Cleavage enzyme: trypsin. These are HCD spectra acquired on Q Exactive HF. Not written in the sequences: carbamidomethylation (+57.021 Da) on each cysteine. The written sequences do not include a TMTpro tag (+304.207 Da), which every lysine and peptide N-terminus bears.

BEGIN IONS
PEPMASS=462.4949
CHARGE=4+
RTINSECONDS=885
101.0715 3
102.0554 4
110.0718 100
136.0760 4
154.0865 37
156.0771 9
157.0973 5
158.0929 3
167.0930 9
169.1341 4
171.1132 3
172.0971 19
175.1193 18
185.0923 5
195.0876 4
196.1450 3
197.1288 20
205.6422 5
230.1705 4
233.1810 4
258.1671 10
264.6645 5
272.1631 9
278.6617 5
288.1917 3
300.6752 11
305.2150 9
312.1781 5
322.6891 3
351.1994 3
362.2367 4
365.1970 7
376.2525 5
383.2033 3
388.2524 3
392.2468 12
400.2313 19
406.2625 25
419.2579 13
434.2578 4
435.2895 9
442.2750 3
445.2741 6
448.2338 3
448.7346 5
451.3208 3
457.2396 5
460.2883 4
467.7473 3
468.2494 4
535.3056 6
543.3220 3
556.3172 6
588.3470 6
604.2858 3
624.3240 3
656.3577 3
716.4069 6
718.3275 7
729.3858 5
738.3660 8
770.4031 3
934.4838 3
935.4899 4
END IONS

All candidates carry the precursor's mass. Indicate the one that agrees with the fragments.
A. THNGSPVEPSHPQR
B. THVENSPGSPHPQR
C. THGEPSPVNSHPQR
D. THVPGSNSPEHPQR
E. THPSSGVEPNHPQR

Final answer: C, THGEPSPVNSHPQR. b and y ions that find a matching peak: 6 for A, 5 for B, 13 for C, 5 for D and 6 for E.

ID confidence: firm
Peak labels: immonium H = 110.0718, b1 = 406.2625, internal-PV = 197.1288, y3 = 400.2313, y1 = 175.1193, b3^2 = 300.6752, b2^2 = 272.1631, whole tag = 305.2150, internal-HG-CO = 167.0930, y6 = 738.3660, b4^2 = 365.1970, internal-PS-CO = 157.0973, b4 = 729.3858, b6^2 = 457.2396, internal-PS = 185.0923, internal-PV-CO = 169.1341, internal-HG = 195.0876, immonium E = 102.0554, immonium Q = 101.0715, y5 = 624.3240, y1-NH3 = 158.0929, b2 = 543.3220, y8 = 934.4838, y8^2 = 467.7473, y3-NH3 = 383.2033, b6-H2O^2 = 448.2338